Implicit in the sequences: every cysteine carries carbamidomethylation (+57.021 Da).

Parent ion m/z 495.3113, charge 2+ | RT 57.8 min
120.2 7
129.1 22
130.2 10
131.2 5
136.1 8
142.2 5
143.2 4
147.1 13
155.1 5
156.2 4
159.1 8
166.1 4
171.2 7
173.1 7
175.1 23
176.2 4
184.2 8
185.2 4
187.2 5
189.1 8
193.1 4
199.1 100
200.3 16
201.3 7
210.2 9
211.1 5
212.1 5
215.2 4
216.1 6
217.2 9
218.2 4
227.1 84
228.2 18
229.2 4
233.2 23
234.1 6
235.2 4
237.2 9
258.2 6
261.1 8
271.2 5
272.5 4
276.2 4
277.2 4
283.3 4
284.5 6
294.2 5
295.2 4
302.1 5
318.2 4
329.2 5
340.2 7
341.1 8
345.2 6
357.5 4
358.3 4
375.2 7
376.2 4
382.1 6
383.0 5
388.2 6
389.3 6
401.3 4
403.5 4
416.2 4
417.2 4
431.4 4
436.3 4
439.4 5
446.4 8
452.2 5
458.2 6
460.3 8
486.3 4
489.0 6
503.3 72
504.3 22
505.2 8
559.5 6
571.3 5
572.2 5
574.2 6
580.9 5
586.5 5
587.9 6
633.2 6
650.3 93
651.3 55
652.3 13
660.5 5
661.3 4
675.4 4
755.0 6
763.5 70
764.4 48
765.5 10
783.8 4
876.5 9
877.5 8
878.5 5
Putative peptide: ILLLQAYR (0.80)
Measured neutral mass: 988.608 Da
Explained peaks: [(136.1, "imm. Y"), (175.1, "y1"), (199.1, "a2"), (227.1, "b2"), (340.2, "b3"), (650.3, "y5"), (763.5, "y6"), (876.5, "y7")]

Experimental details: Source species: Homo sapiens. Sample conditions: material: cerebrospinal fluid; time: first demyelinating attack. The protein sample was treated with trypsin for digestion. Mass spectrometer: Orbitrap Fusion. Low-resolution MS/MS; allow 0.5 m/z on fragment masses.